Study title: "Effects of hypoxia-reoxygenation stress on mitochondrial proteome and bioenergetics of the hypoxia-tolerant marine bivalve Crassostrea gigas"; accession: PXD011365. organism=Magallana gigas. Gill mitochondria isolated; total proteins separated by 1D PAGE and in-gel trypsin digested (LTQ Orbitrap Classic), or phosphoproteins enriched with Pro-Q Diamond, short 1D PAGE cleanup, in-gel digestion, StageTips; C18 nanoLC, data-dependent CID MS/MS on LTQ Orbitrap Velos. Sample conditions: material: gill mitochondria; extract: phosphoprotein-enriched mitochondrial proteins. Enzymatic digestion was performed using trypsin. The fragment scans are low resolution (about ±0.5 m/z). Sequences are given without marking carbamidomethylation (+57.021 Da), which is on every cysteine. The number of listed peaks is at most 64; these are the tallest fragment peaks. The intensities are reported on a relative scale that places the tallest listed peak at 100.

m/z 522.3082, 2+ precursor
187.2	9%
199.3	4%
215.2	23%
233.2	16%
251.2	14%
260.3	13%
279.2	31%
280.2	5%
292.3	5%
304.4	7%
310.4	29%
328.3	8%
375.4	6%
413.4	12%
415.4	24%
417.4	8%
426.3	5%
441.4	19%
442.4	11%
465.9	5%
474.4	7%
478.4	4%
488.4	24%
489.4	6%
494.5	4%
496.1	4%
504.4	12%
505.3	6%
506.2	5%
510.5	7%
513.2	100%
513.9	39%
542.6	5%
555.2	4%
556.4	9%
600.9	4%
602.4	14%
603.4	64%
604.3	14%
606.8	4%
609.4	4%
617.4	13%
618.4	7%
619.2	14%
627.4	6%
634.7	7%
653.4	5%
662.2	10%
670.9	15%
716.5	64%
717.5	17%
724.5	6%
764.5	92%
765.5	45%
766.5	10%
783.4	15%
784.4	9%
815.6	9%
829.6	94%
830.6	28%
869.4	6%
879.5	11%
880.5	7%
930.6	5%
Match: LTIIDAIER
Conf.: confident
Theoretical neutral mass: 1042.6023 Da
Cleavages seen: 8 of 8
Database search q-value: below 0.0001
Neutral mass: 1042.602 Da
Order taken from the database: none
Assignments: 187.2 (a(2)), 215.2 (b(2)), 304.4 (y(2)), 310.4 (b(3)-H2O), 328.3 (b(3)), 413.4 (a(4)), 415.4 (y(7)^2), 417.4 (y(3)), 441.4 (b(4)), 465.9 (y(8)^2), 488.4 (y(4)), 489.4 (y(4) isotope), 513.2 (prec-H2O^2), 556.4 (b(5)), 603.4 (y(5)), 604.3 (y(5) isotope), 609.4 (b(6)-H2O), 627.4 (b(6)), 716.5 (y(6)), 717.5 (y(6) isotope), 829.6 (y(7)), 830.6 (y(7) isotope), 869.4 (b(8)), 930.6 (y(8))